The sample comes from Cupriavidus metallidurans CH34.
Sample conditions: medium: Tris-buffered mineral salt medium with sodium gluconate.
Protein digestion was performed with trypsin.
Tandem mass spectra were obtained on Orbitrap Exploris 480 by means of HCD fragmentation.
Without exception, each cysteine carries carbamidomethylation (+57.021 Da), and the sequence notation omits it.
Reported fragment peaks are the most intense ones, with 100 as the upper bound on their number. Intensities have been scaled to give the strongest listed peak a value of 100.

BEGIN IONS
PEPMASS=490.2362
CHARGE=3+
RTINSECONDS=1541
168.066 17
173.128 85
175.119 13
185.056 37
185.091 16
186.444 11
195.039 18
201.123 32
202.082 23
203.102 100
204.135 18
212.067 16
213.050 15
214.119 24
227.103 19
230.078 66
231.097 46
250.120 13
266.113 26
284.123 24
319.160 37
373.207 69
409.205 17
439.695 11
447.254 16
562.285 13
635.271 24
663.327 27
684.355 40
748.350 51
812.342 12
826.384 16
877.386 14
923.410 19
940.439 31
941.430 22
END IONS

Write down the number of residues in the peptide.
13 residues long.

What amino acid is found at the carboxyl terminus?
Lysine, written K.

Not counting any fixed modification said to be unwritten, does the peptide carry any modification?
No reportable modification.

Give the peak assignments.
202.08  a2
204.14  y2
212.07  b2-H2O
213.05  b2-NH3
230.08  b2
319.16  y3
447.25  y4
562.29  y5
663.33  y6
826.38  y7
923.41  y8-NH3
940.44  y8

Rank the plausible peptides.
DNVTVNYTDKDGK - 99%

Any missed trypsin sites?
The enzyme failed to cut after K10, giving a count of 1.

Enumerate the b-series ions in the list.
b2.

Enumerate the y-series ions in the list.
y2, y3, y4, y5, y6, y7 and y8.